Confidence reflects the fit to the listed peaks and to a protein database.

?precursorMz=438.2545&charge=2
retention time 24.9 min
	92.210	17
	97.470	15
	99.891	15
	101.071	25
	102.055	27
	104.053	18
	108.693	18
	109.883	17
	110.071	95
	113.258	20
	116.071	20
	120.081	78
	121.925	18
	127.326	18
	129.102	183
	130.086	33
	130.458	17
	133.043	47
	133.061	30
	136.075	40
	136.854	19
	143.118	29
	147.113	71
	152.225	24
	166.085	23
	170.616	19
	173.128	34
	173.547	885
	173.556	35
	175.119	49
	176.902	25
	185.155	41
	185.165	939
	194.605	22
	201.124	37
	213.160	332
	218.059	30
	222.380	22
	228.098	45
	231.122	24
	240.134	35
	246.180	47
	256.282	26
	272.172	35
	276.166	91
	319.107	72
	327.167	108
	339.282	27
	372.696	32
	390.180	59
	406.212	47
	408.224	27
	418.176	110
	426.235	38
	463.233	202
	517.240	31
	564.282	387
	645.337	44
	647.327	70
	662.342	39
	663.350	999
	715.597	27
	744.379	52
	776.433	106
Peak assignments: y1 +K = 147.113 | y2 +V = 246.180 | y3 +C(+57.02) = 406.212 | y4 +G = 463.233 | y5 +T = 564.282 | y6 +V = 663.350 | y7 +I = 776.433 | b2 +VI = 213.160 | y1-H2O = 129.102 | y1-NH3 = 130.086 | y6-H2O = 645.337 | a2 = 185.165 | int. VT-CO = 173.128 | int. VT = 201.124 | int. GC(+57.02) = 218.059 | int. TGC(+57.02) = 319.107 | int. VTGC(+57.02) = 418.176 | Imm-C(cam) = 133.043
Candidate sequences:
#1 VIVTGC(+57.02)VK	0.99
PTMs: carbamidomethylation on C6 | Formula: C38H70N10O11S | Monoisotopic mass: 874.4946 Da | Protein: Protein mono-ADP-ribosyltransferase PARP14 (Parp14, Q2EMV9) | Observed mass: 874.494 Da | Residues whose order the peaks leave open: none

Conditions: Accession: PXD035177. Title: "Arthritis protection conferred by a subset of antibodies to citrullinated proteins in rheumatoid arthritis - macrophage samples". The sample is from Mus musculus. Conditions of this sample: material: macrophage protein extract; treatment: LPS stimulation overnight; dose: 500 ng/ml LPS; extract: immunoprecipitation with biotinylated monoclonal antibody. Peptides were generated by digestion with trypsin. Instrument = Orbitrap Fusion Lumos; fragmentation = HCD.